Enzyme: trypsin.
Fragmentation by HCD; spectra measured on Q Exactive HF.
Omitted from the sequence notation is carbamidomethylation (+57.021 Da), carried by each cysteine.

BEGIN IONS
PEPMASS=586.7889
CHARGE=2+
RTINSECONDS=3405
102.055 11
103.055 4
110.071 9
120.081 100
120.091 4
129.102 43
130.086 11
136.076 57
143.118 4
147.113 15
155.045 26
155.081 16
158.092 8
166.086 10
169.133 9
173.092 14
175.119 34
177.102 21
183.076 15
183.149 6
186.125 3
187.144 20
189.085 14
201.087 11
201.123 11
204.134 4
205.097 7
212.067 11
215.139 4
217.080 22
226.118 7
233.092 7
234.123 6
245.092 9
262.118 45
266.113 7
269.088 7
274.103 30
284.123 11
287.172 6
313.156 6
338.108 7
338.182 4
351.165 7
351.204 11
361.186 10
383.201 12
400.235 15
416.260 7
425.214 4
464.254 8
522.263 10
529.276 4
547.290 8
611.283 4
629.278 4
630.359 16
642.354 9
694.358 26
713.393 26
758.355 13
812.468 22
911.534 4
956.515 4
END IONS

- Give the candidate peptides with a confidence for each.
  EATIFM[Oxidation]LGM[Oxidation]K 99%

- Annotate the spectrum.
  120.081 [immonium F], 129.102 [y1-H2O], 694.358 [y6-CH4SO], 147.113 [y1], 183.076 [b2-H2O], 173.092 [a2], 758.355 [y6], 102.055 [a1], 284.123 [b3-H2O], 201.087 [b2], 130.086 [y1-NH3], 522.263 [y9^2+], 547.290 [y5-CH4SO], 464.254 [y4], 351.165 [y3], 287.172 [y3-CH4SO], 611.283 [y5]

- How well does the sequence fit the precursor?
  The calculated value is m/z 586.7881, and the resulting error is +1.3 ppm.